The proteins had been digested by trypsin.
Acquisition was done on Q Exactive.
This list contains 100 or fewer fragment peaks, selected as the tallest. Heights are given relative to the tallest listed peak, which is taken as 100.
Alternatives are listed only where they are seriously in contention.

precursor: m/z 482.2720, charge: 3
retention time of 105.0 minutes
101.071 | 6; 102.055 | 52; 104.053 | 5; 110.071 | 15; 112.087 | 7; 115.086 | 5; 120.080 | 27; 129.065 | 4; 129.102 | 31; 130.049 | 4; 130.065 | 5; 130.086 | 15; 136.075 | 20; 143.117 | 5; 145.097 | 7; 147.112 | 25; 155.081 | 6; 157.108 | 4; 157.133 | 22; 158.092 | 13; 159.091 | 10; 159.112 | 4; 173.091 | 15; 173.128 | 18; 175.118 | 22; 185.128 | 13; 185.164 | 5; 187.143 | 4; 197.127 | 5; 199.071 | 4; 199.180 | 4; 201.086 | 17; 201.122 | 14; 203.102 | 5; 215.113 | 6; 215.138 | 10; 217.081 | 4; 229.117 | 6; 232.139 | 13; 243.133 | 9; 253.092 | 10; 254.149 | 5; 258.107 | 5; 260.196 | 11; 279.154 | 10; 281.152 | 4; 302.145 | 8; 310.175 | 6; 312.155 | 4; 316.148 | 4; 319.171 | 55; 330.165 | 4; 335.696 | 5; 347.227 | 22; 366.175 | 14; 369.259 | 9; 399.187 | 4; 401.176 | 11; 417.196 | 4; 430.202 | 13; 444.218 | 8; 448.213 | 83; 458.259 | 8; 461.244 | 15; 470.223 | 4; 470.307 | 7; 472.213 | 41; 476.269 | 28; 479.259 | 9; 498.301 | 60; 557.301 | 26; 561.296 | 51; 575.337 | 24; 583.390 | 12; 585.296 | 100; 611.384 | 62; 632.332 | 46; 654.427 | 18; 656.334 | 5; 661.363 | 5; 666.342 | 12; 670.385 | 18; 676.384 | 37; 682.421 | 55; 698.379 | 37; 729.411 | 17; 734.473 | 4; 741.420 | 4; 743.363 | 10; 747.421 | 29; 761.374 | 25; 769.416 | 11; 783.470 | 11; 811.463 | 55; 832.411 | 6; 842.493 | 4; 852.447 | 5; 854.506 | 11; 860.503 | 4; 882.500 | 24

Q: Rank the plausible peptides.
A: ERDALLATVESLK
Conf.: 99%

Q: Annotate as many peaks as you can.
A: y1 = 147.112, y2 = 260.196, y3 = 347.227, y4 = 476.269, y5 = 575.337, y6 = 676.384, y7 = 747.421, y8 = 860.503, b3 = 401.176, b4 = 472.213, b5 = 585.296, b6 = 698.379, b7 = 769.416, y1-H2O = 129.102, y1-NH3 = 130.086, y4-H2O = 458.259, y7-H2O = 729.411, y8-H2O = 842.493, b8-H2O = 852.447, a1 = 102.055, a4 = 444.218, a5 = 557.301, a6 = 670.385, a7 = 741.420, int. TVE-H2O = 312.155, int. VES = 316.148, int. TVE = 330.165, int. TVES = 417.196, immonium R-NH3 = 112.087

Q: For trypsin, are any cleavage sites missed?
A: The sequence shows 1: after R2.

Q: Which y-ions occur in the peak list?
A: y1, y2, y3, y4, y5, y6, y7 and y8.

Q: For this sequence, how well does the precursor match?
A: Compared with the calculated m/z (482.2717), the error amounts to +0.6 ppm.

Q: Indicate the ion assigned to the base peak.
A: What appears at m/z 585.296 is b5, namely the first 5 residues (ERDAL), charge 1+.